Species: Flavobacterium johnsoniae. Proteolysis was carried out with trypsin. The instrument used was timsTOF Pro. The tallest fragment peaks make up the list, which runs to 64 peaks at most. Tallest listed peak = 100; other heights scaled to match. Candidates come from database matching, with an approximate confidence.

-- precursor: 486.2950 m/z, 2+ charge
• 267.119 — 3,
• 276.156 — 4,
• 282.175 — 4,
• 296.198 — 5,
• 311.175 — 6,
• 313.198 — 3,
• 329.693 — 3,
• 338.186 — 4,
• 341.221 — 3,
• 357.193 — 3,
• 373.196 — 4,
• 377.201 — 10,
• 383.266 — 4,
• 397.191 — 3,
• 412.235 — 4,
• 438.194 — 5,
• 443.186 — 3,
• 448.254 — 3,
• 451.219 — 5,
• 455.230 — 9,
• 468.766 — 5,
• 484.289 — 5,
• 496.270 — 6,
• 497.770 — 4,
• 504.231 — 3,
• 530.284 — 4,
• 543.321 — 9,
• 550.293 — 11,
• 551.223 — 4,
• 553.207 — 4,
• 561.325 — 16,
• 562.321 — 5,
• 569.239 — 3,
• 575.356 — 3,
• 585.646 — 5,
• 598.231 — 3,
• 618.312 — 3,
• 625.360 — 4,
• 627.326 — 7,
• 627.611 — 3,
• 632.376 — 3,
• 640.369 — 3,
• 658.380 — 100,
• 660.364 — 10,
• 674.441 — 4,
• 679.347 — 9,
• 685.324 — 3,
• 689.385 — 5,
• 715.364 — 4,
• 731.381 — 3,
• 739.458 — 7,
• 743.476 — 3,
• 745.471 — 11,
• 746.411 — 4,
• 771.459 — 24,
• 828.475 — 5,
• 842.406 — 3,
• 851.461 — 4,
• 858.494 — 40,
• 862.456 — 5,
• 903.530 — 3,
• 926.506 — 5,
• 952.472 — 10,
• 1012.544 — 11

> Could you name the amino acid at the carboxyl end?
It is lysine (K).

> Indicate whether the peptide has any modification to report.
Negative.

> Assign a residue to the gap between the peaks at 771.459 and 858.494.
They sit 87.035 apart, and that matches serine (S) (residue mass 87.032).

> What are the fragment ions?
658.380  y6+
858.494  y8+
771.459  y7+
561.325  y5+
377.201  y3+
296.198  b3-H2O+
276.156  y2+
329.693  y6++
640.369  y6-H2O+

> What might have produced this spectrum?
{"ISLPALTEK": 0.99}